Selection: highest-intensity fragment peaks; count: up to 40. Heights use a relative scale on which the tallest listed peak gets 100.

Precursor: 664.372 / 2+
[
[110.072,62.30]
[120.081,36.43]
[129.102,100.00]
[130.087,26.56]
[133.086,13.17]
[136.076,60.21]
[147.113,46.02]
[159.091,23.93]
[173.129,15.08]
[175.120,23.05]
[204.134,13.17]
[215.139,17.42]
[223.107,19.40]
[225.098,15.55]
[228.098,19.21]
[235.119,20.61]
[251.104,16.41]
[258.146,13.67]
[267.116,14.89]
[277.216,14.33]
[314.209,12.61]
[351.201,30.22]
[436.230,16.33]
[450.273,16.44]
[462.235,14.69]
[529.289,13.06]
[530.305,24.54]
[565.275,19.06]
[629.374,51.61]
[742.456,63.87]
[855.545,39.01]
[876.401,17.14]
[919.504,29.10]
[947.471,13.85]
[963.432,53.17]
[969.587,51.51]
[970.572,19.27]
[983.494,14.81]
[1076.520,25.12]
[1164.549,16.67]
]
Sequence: DDKNLIVLNQR - 0.99
Formula: C56H98N18O19
Intensity explained: 23%
Cleavages seen: 6 of 10
Protein: TrkA C-terminal domain protein (HCBAA847_1986, A0AAI8MP63)
Location: 113-123
Taxon: Helicobacter cinaedi
Identified fragments:
[
[110.072,62.30] = unknown
[120.081,36.43] = unknown
[129.102,100.00] = unknown
[130.087,26.56] = unknown
[133.086,13.17] = unknown
[136.076,60.21] = unknown
[147.113,46.02] = unknown
[159.091,23.93] = unknown
[173.129,15.08] = unknown
[175.120,23.05] = y1
[204.134,13.17] = unknown
[215.139,17.42] = unknown
[223.107,19.40] = unknown
[225.098,15.55] = unknown
[228.098,19.21] = unknown
[235.119,20.61] = unknown
[251.104,16.41] = unknown
[258.146,13.67] = unknown
[267.116,14.89] = unknown
[277.216,14.33] = unknown
[314.209,12.61] = unknown
[351.201,30.22] = unknown
[436.230,16.33] = unknown
[450.273,16.44] = unknown
[462.235,14.69] = unknown
[529.289,13.06] = unknown
[530.305,24.54] = y4
[565.275,19.06] = unknown
[629.374,51.61] = y5
[742.456,63.87] = y6
[855.545,39.01] = y7
[876.401,17.14] = unknown
[919.504,29.10] = unknown
[947.471,13.85] = unknown
[963.432,53.17] = unknown
[969.587,51.51] = y8
[970.572,19.27] = unknown
[983.494,14.81] = unknown
[1076.520,25.12] = unknown
[1164.549,16.67] = unknown
]

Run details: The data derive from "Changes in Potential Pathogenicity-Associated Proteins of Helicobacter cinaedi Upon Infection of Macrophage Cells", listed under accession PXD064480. Source species: Helicobacter cinaedi CCUG 18818 = ATCC BAA-847. Sample details: strain: ATCC BAA-847. Digestion protease: trypsin. The experiment used Q Exactive HF as its mass spectrometer.